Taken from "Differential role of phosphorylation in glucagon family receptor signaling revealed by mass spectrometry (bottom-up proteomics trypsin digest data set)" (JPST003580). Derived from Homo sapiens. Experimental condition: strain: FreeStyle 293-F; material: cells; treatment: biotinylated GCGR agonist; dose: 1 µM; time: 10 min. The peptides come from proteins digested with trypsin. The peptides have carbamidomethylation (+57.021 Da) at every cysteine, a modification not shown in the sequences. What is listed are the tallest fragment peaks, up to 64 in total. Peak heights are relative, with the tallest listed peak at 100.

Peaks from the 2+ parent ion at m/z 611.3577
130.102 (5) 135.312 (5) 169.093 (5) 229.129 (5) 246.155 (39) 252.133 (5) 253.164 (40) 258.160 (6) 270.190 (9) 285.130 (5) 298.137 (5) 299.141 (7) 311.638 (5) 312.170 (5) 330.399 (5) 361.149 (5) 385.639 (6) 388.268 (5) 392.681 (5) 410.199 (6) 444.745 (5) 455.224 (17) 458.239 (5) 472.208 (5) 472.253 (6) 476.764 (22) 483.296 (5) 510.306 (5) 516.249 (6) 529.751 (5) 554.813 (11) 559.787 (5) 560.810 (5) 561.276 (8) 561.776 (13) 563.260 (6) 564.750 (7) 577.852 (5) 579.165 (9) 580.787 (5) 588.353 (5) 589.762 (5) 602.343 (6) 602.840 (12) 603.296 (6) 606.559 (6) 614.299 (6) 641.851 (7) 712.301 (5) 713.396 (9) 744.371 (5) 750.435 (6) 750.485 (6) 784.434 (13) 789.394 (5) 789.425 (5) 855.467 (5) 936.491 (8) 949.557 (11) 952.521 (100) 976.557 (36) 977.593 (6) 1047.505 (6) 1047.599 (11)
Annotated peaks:
229.13: y2-NH3
246.16: y2
253.16: b2-NH3
270.19: b2
298.14: int PEA
455.22: y4-NH3
472.25: y4
476.76: y10²⁺
554.81: y11²⁺
602.34: prec-H2O²⁺
602.84: prec-NH3²⁺
713.40: y7
784.43: y8
855.47: y9
952.52: y10
976.56: b10
1047.60: b11
What it could be:
* LRPAAAGLPEAR (99%)
Modified residues: none; Theoretical neutral mass: 1220.6990 Da; Bonds covered: 8 of 11; From protein: ATP-binding cassette sub-family B member 10, mitochondrial (ABCB10, Q9NRK6); Protein's organism: Homo sapiens; Measured neutral mass: 1220.701 Da; Residues the ladder does not order: A6-L8, P9-E10